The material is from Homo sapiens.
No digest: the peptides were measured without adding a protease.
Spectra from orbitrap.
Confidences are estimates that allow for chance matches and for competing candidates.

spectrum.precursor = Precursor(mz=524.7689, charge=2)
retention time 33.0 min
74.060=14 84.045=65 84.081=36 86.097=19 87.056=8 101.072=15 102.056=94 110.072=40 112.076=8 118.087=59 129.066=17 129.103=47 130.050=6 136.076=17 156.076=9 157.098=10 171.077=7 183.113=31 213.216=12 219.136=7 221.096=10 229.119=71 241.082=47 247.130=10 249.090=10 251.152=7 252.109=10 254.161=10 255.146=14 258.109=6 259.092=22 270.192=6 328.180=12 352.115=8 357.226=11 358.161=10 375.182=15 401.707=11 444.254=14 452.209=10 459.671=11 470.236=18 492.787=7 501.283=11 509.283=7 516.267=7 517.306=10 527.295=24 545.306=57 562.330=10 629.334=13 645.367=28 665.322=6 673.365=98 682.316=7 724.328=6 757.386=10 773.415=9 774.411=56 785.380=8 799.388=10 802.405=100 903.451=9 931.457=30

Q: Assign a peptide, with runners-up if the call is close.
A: RLSSTQEEV, 99%

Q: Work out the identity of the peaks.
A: b(7) = 802.405; b(6) = 673.365; imm(E) = 102.056; y(2)-H2O = 229.119; imm(E-H2O) = 84.045; y(1) = 118.087; b(5) = 545.306; a(7) = 774.411; b(8) = 931.457; a(6) = 645.367; b(5)-H2O = 527.295; imm(L/I) = 86.097; imm(Q) = 101.072; b(4) = 444.254; imm(T) = 74.060; b(6)-H2O 2+ = 328.180; b(3) = 357.226; b(7) 2+ = 401.707; y(3)-H2O = 358.161; y(2) = 247.130; a(8) = 903.451; b(7)-NH3 = 785.380; b(2) = 270.192

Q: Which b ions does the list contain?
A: b2, b3, b4, b5, b6, b7 and b8.